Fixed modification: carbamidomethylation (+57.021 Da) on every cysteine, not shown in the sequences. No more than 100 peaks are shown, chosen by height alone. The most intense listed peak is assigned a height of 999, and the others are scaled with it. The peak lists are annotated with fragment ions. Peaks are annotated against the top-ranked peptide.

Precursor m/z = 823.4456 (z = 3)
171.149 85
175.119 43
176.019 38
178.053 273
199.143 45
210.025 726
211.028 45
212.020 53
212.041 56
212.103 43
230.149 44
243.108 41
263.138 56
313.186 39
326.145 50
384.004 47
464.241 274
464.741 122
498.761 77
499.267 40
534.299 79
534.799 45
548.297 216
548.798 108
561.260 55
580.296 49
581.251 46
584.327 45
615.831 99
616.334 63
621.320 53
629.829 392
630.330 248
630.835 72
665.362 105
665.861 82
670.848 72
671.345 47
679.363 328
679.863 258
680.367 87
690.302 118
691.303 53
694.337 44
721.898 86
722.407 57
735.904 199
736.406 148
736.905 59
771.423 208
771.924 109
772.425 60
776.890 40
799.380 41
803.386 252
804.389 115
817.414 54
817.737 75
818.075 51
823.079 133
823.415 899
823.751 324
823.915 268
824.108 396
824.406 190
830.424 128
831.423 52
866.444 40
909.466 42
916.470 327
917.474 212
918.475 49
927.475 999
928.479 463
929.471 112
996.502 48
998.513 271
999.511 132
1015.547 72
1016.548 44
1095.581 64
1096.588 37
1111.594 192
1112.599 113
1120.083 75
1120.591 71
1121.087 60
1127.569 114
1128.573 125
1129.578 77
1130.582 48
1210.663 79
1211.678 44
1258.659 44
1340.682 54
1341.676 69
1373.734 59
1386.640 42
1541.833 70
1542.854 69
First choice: none found

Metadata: Organisms in this study: Homo sapiens and Mus musculus. Proteins were subjected to digestion with trypsin. Instrument used: Q Exactive.